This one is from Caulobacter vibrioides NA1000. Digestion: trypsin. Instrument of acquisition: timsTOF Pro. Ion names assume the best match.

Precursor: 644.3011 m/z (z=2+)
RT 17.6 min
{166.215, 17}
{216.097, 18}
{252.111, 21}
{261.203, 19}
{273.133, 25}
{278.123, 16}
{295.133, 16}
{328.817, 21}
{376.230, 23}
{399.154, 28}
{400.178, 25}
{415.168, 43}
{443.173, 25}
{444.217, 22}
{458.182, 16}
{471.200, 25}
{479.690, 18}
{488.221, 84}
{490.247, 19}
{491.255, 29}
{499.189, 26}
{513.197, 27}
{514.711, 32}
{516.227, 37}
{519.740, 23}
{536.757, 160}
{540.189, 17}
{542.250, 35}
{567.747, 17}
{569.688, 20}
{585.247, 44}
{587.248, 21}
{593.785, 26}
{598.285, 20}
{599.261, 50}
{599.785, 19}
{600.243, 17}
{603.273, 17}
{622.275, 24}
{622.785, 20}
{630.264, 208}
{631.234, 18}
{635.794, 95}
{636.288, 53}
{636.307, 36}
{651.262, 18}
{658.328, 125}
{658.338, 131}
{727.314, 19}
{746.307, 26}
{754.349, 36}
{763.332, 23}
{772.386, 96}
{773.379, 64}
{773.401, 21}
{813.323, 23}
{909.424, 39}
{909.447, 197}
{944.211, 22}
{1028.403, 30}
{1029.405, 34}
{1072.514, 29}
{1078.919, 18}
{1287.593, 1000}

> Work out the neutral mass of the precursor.
A neutral mass of 1286.588 Da follows from (m/z − 1.00728) × 2.

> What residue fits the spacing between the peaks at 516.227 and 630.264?
Difference 114.037, in line with asparagine (N) (residue mass 114.043).

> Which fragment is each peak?
490.247  y4
658.338  y6 +PA
772.386  y7 +N
909.447  y8 +H
1072.514  y9 +Y
536.757  y9²⁺
593.785  y10²⁺ +N
216.097  b2 +TN
516.227  b4 +YH
630.264  b5 +N
727.314  b6 +P
1028.403  b9 +ADD
514.711  b9²⁺
499.189  b4-NH3
635.794  prec-NH3²⁺
1287.593  prec
399.154  int. PADD
1029.405  b9 isotope

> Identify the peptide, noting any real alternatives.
{"TNYHNPADDLK": "very strong, 99%"}

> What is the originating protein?
Aminopeptidase (CCNA_02933, A0A0H3CBT6), residues 510 to 520.

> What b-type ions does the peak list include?
b2, b4, b5, b6 and b9.